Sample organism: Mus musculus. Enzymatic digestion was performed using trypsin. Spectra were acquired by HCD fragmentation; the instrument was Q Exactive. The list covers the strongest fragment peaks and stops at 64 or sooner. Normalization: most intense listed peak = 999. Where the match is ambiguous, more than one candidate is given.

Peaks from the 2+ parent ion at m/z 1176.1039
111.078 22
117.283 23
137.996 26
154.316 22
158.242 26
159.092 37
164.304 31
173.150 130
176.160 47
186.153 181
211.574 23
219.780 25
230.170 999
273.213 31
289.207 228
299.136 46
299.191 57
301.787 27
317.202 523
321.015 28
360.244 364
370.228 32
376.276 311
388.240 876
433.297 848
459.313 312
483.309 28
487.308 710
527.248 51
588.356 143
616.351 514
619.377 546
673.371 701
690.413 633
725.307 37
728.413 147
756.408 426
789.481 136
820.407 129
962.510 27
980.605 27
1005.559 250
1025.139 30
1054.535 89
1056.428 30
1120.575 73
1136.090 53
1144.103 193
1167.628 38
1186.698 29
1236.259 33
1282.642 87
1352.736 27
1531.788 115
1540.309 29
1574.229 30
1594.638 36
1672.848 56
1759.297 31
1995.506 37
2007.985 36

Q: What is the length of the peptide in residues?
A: The peptide has 18 residues.

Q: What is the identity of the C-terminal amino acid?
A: K, that is, lysine.

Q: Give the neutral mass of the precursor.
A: Multiplying (m/z − 1.00728) by 2 gives a neutral mass of 2350.193 Da.

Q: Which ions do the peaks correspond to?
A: y1 +K[TMT6plex] = 376.276; y2 +G = 433.297; y3 +W = 619.377; y4 +A = 690.413; y5 +V = 789.481; y7 +SE = 1005.559; y8 +D = 1120.575; y12 = 1531.788; b1 +[TMT6plex]-S = 317.202; b2 +A = 388.240; b3 +V = 487.308; b4 +E = 616.351; b5 +G = 673.371; b6 +M[Oxidation] = 820.407; b2-H2O = 370.228; b6-CH4SO = 756.408; b9-CH4SO = 1054.535; b10-CH4SO = 1167.628; b11-CH4SO = 1282.642; a1 = 289.207; a2 = 360.244; a3 = 459.313; a4 = 588.356; precursor-CH4SO++ = 1144.103; int PSN = 299.136; int PSNLD = 527.248; W immonium = 159.092; whole tag = 230.170

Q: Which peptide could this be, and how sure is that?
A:
#1 [TMT6plex]-SAVEGM[Oxidation]PSNLDSEVAWGK[TMT6plex] (prob. 0.99)

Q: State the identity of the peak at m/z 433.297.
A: That peak, m/z 433.297, is y2: the last 2 residues (GK), charge 1+.

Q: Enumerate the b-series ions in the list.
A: b1, b2, b3, b4, b5 and b6.

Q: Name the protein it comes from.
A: Dystrophin (Dmd, P11531), residues 1600 to 1617.